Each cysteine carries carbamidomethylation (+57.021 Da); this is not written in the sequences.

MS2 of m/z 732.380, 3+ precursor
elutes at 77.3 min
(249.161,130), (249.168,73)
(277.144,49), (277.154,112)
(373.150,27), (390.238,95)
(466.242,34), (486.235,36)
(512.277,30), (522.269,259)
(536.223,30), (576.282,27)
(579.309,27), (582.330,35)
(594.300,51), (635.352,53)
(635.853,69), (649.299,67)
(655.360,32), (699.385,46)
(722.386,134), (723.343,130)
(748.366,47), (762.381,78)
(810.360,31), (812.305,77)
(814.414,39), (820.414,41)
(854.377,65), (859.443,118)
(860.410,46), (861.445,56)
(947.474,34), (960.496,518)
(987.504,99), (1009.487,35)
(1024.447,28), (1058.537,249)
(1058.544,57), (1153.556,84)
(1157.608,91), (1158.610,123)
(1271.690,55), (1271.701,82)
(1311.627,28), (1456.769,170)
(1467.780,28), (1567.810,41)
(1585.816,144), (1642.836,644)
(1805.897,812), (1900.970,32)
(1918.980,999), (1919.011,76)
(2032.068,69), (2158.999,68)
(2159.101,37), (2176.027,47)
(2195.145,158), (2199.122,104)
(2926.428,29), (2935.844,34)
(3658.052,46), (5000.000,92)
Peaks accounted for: 635.85 = y11(2+), 1456.77 = y12 +W, 1585.82 = y13 +E, 1642.84 = y14 +G, 1805.90 = y15 +Y, 1918.98 = y16 +L, 2032.07 = y17 +I, 277.15 = b2 +YI, 390.24 = b3 +L, 960.50 = b16(2+), 1567.81 = y13-H2O, 1900.97 = y16-H2O, 249.16 = a2, 373.15 = int GEW
Proposed sequence: YILYGEWVVAQHSIPYTR (good, 90%)
Mods: none
Elemental formula: C105H151N25O27
Explained intensity: 53%
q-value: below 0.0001
Observed mass: 2194.118 Da
Order not fixed by the main ion series: V8-Y16, T17-R18
Further peaks fit a co-eluting peptide: SSFTKPATFADWMEQSFGR, 3+, precursor 731.67. Ions: 466.24 = y4, 594.30 = y5, 723.34 = y6, 854.38 = y7, 1153.56 = b11

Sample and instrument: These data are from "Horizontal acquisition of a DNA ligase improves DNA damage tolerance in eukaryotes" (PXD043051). Sample: Adineta vaga. Sample conditions: material: whole animal soluble protein extract. Peptides were generated by digestion with trypsin. Run on timsTOF Pro.